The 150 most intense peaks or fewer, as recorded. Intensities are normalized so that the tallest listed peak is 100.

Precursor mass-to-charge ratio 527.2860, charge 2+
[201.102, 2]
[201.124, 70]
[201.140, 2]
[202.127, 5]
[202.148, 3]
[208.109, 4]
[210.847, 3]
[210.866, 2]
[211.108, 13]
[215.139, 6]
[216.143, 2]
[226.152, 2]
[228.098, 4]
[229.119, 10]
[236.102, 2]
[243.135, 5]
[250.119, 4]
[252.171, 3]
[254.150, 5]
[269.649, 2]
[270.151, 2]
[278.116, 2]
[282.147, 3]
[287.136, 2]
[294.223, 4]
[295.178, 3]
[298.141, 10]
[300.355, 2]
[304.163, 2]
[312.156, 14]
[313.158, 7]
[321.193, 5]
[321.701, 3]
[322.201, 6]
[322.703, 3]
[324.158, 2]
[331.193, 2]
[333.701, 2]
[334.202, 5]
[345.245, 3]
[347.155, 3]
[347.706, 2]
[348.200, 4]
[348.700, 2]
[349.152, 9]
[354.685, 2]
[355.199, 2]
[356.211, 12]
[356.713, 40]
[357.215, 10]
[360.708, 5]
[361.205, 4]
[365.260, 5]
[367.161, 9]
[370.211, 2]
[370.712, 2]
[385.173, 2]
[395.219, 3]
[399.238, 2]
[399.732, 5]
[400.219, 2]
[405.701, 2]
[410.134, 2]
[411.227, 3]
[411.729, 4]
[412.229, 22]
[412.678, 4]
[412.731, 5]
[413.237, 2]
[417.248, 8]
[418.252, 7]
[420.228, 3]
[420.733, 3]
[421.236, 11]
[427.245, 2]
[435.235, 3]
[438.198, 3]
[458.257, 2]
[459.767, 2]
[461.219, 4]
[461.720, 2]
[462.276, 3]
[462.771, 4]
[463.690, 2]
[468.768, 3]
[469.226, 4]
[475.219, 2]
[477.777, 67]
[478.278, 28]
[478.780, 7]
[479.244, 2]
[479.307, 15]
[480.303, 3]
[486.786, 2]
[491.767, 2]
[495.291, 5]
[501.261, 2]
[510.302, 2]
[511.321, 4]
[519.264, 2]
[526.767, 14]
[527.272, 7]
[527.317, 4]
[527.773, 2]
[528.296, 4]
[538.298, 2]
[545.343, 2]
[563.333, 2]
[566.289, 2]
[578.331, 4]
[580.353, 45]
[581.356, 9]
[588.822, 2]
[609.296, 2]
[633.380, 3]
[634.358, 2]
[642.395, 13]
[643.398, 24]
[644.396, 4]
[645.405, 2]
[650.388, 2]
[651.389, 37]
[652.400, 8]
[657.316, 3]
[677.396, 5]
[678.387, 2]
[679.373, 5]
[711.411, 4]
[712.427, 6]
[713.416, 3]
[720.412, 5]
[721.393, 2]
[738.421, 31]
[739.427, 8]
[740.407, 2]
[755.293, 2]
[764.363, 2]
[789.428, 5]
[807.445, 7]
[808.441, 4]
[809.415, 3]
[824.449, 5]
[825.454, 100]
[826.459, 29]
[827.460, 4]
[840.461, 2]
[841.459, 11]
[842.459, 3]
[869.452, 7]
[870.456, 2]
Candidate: EVSSATNALR(+6.02)
Probability correct: 99%
Lower-ranked matches: none close
Modifications: a heavy SILAC label on R10 | Calculated monoisotopic mass: 1052.5558 Da | Error: +1.6 ppm | Matched intensity: 41% | Bond coverage: 7 of 9 | Organism: Homo sapiens
Matched peaks: y8 = 825.454, a2 = 201.124, y5 = 580.353, y6 = 651.389, y7 = 738.421, y8 iso1 = 826.459, y4 = 479.307, b2-H2O = 211.108, b2 = 229.119, b3-H2O = 298.141, y5 iso1 = 581.356, y7 iso1 = 739.427, y8-H2O = 807.445, y7-H2O^2 = 360.708, y7-H2O = 720.412, y3 = 365.260, a2 iso1 = 202.127, y8-H2O iso1 = 808.441, y2 = 294.223, y8 iso2 = 827.460, y7-NH3^2 = 361.205, y6-H2O = 633.380, y4-NH3 = 462.276, internal-SSAT = 347.155, internal-ATN = 287.136, y7-NH3 = 721.393, internal-TNAL = 400.219, b4-H2O = 385.173, y6-NH3 = 634.358

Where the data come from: Sample: Homo sapiens. Sample conditions: strain: Jurkat (CD22BBz CAR clone) co-incubated with NALM6; material: cells; time: 15 min co-incubation; extract: phosphopeptides (TiO2 and Fe-NTA enrichment); fraction: high pH fraction 11. The protease used was trypsin. Note that the data were acquired on Q Exactive HF-X with HCD fragmentation.